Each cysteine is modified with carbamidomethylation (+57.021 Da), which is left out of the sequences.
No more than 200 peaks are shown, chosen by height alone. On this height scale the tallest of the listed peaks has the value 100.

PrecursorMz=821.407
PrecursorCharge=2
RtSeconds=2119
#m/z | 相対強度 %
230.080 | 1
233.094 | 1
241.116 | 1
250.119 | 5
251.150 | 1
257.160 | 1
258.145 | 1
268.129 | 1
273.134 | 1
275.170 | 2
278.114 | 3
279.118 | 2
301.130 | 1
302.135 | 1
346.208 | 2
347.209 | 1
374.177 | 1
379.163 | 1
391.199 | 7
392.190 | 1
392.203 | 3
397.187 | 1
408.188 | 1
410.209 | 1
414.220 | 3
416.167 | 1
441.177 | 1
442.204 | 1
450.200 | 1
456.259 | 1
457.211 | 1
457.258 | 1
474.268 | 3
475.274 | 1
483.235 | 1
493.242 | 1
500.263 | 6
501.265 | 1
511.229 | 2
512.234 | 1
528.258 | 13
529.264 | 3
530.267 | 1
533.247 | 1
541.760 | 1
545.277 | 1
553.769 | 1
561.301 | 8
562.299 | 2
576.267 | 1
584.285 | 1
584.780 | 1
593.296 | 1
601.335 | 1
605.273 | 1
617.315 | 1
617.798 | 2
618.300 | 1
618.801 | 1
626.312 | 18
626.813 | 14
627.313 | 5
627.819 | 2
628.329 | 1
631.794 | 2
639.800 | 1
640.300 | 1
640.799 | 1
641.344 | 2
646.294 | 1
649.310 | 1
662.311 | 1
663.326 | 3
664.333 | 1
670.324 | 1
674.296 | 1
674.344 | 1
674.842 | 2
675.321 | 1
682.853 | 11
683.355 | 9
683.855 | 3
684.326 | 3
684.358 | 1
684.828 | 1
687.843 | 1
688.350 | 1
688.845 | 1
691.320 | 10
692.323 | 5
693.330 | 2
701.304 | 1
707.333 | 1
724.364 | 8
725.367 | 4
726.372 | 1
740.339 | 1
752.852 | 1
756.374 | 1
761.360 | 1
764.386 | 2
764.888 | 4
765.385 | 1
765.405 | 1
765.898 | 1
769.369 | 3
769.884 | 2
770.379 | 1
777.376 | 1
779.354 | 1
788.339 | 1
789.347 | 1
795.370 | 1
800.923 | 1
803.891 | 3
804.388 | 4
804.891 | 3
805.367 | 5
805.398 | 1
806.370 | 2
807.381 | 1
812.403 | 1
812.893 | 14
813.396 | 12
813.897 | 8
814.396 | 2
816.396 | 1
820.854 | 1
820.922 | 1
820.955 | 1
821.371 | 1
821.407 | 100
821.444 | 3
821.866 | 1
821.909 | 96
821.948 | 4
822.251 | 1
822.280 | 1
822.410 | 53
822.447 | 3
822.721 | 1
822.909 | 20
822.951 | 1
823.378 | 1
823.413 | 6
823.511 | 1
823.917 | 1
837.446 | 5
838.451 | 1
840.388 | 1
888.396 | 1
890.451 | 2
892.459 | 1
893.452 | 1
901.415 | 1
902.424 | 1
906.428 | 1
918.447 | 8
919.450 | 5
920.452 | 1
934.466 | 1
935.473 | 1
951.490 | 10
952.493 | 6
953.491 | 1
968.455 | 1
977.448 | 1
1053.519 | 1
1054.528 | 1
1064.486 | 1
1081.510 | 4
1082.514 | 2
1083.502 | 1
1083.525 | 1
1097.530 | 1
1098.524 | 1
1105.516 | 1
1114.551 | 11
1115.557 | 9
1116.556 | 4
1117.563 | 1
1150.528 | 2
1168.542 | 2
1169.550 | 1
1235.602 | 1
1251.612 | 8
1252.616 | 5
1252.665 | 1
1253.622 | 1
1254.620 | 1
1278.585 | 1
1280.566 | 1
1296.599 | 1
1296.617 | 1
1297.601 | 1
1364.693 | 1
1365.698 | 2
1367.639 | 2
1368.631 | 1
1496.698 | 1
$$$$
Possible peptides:
#1 NYLHYNLYSQAQK	very strong
PTMs: none; Elemental formula: C75H108N20O22; Bonds covered: 11 of 12; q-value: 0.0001; Order not fixed by the main ion series: Q12-K13
Marked peaks:
250.119  a2+
251.150  int(LH)
257.160  y2-H2O+
258.145  y2-NH3+
273.134  int(HY-CO)
275.170  y2+
278.114  b2+
301.130  int(HY)
346.208  y3+
347.209  y3+ isotope
374.177  b3-NH3+
379.163  int(YSQ)
391.199  b3+
392.203  b3+ isotope
450.200  int(YSQA)
456.259  y4-H2O+
474.268  y4+
475.274  y4+ isotope
500.263  a4+
501.265  a4+ isotope
511.229  b4-NH3+
512.234  b4-NH3+ isotope
528.258  b4+
529.264  b4+ isotope
530.267  b4+ 2nd isotope
561.301  y5+
562.299  y5+ isotope
576.267  b9-NH3++
584.780  b9++
617.798  y10-NH3++
618.300  y10-NH3++ isotope
618.801  y10-NH3++ 2nd isotope
626.312  y10++
626.813  y10++ isotope
627.313  y10++ 2nd isotope
627.819  y10++ 3rd isotope
639.800  b10-H2O++
640.300  b10-NH3++
640.799  b10-NH3++ isotope
663.326  a5+
664.333  a5+ isotope
674.296  b5-NH3+
674.344  y11-NH3++
675.321  b11-H2O++
682.853  y11++
683.355  y11++ isotope
683.855  y11++ 2nd isotope
684.326  b11++
684.358  y11++ 3rd isotope
684.828  b11++ isotope
691.320  b5+
692.323  b5+ isotope
693.330  b5+ 2nd isotope
707.333  y6-NH3+
724.364  y6+
725.367  y6+ isotope
726.372  y6+ 2nd isotope
764.386  y12++
764.888  y12++ isotope
765.385  y12++ 2nd isotope
788.339  b6-NH3+
789.347  b6-NH3+ isotope
805.367  b6+
806.370  b6+ isotope
807.381  b6+ 2nd isotope
812.403  precursor-H2O++
812.893  precursor-NH3++
813.396  precursor-NH3++ isotope
813.897  precursor-NH3++ 2nd isotope
814.396  precursor-NH3++ 3rd isotope
821.407  precursor++
821.909  precursor++ isotope
837.446  y7+
838.451  y7+ isotope
890.451  a7+
901.415  b7-NH3+
918.447  b7+
919.450  b7+ isotope
920.452  b7+ 2nd isotope
934.466  y8-NH3+
935.473  y8-NH3+ isotope
951.490  y8+
952.493  y8+ isotope
953.491  y8+ 2nd isotope
1053.519  a8+
1054.528  a8+ isotope
1064.486  b8-NH3+
1081.510  b8+
1082.514  b8+ isotope
1083.525  b8+ 2nd isotope
1097.530  y9-NH3+
1098.524  y9-NH3+ isotope
1114.551  y9+
1115.557  y9+ isotope
1116.556  y9+ 2nd isotope
1117.563  y9+ 3rd isotope
1150.528  b9-H2O+
1168.542  b9+
1169.550  b9+ isotope
1251.612  y10+
1252.616  y10+ isotope
1253.622  y10+ 2nd isotope
1254.620  y10+ 3rd isotope
1278.585  b10-H2O+
1296.599  b10+
1297.601  b10+ isotope
1364.693  y11+
1367.639  b11+
1368.631  b11+ isotope

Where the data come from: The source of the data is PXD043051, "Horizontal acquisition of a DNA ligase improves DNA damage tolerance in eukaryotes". organism=Adineta vaga. Conditions of this sample: material: whole animal soluble protein extract. The peptides result from digestion with trypsin. The mass spectrometer used for acquisition was timsTOF Pro.